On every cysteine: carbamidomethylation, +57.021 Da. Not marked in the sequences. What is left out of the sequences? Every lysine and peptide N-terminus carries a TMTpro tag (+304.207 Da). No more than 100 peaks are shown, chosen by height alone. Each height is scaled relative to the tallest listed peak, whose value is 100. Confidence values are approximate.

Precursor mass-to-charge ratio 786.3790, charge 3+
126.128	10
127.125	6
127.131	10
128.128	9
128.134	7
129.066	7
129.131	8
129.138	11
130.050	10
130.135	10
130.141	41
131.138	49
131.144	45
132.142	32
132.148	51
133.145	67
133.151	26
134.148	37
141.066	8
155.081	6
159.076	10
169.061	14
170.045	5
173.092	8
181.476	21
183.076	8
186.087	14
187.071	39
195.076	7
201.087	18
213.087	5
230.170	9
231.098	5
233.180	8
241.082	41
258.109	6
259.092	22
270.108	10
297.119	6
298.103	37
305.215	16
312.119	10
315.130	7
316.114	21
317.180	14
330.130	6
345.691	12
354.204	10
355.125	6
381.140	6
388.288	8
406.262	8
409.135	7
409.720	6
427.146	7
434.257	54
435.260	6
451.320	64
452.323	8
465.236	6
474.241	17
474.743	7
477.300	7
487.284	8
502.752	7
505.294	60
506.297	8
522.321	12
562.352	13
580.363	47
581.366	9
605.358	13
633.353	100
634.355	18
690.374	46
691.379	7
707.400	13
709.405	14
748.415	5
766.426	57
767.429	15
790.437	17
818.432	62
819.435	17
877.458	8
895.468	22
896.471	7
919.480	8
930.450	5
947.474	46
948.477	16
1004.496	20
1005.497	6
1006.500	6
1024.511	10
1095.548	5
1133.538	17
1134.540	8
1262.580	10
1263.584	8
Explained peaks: [(126.128, "reporter"), (127.125, "reporter"), (127.131, "reporter"), (128.128, "reporter"), (128.134, "reporter"), (129.131, "reporter"), (129.138, "reporter"), (130.135, "reporter"), (130.141, "reporter"), (131.138, "reporter"), (131.144, "reporter"), (132.142, "reporter"), (132.148, "reporter"), (133.145, "reporter"), (133.151, "reporter"), (134.148, "reporter"), (159.076, "internal EG-CO"), (169.061, "internal EG-H2O"), (173.092, "internal EA-CO"), (183.076, "internal EA-H2O"), (186.087, "internal QG"), (187.071, "internal EG"), (201.087, "internal EA"), (231.098, "internal EE-CO"), (241.082, "internal EE-H2O"), (258.109, "internal QE"), (259.092, "internal EE"), (297.119, "internal GQE-H2O"), (298.103, "internal EGE-H2O"), (305.215, "intact tag"), (312.119, "internal EEA-H2O"), (315.130, "internal GQE"), (316.114, "internal EGE"), (330.130, "internal EEA"), (406.262, "a1+"), (434.257, "b1+"), (435.260, "b1+ M+1"), (451.320, "y1+"), (452.323, "y1+ M+1"), (477.300, "a2+"), (487.284, "b2-H2O+"), (505.294, "b2+"), (506.297, "b2+ M+1"), (562.352, "y2-H2O+"), (580.363, "y2+"), (581.366, "y2+ M+1"), (605.358, "a3+"), (633.353, "b3+"), (634.355, "b3+ M+1"), (690.374, "b4+"), (691.379, "b4+ M+1"), (709.405, "y3+"), (748.415, "y4-H2O+"), (766.426, "y4+"), (767.429, "y4+ M+1"), (790.437, "a5+"), (818.432, "b5+"), (819.435, "b5+ M+1"), (877.458, "y5-H2O+"), (895.468, "y5+"), (896.471, "y5+ M+1"), (919.480, "a6+"), (930.450, "b6-NH3+"), (947.474, "b6+"), (948.477, "b6+ M+1"), (1004.496, "b7+"), (1005.497, "b7+ M+1"), (1006.500, "y6-H2O+"), (1024.511, "y6+"), (1095.548, "y7+"), (1133.538, "b8+"), (1134.540, "b8+ M+1"), (1262.580, "b9+"), (1263.584, "b9+ M+1")]
Best candidate: EAQGQEGEEAEEGEEK
Certainty: 0.99
PTMs: only the fixed ones; Mass error: -0.5 ppm; Explained intensity: 87%; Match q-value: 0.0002; Organism: Mus musculus

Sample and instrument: Species listed for the study: Homo sapiens and Mus musculus. Sample conditions: run type: fraction series; material: hippocampus; tmt channels: wild type and Crbn knockout mice (4 each); fraction: 4. Proteolysis: trypsin. The measurements used Orbitrap Eclipse as the mass spectrometer and HCD for fragmentation.